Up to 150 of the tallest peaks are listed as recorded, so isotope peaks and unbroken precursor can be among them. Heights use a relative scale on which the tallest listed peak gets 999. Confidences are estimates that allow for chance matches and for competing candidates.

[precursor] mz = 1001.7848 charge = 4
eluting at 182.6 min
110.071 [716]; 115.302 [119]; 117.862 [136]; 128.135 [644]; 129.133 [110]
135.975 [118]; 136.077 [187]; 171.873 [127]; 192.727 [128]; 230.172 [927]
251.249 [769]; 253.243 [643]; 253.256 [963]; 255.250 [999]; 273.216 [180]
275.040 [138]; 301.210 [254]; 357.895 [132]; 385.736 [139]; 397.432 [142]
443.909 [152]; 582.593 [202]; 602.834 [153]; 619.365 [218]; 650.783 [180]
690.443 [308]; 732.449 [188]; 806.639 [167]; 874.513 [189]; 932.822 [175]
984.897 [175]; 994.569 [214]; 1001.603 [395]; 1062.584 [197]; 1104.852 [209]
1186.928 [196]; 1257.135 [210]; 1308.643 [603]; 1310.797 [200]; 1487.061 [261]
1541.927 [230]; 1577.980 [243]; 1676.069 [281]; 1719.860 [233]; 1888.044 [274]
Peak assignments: 110.071 imm. H, 128.135 tag reporter, 129.133 tag reporter, 136.077 imm. Y, 230.172 intact tag, 273.216 a1, 301.210 b1, 619.365 y3, 690.443 b4, 732.449 y4, 994.569 b13++, 1062.584 y7, 1308.643 y9
Candidate: [+229.1629]-AIYIIDGTK[+229.1629]YEYVLNMNHVMDGWSIENK[+229.1629]
P(correct): 0.90
PTMs: a TMT 6/10/11-plex tag on the N-terminus, a TMT 6/10/11-plex tag on K9 and a TMT 6/10/11-plex tag on K28
Chemical formula: C174[13C]12H286N39[15N]3O51S2
Calculated mass: 4003.0832 Da
Intensity explained: 35%
Cleavages seen: 7 of 27
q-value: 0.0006
From protein: Vitellogenin domain-containing protein (MGAL_10B068583, A0A8B6DJL7)
Order not fixed by the main ion series: I2-I4, I5-V13, L14-V19, M20-D21, G22-S24, E26-K28

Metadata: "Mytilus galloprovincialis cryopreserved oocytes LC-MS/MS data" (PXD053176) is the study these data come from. organism=Mytilus galloprovincialis. Sample conditions: material: oocytes; multiplexed conditions: seawater control, DMSO 1.5 M, ethylene glycol 1.5 M, each cryoprotectant with flash freezing or monitored slow freezing; fraction: 8. enzyme=trypsin. These spectra were measured on LTQ Orbitrap Elite.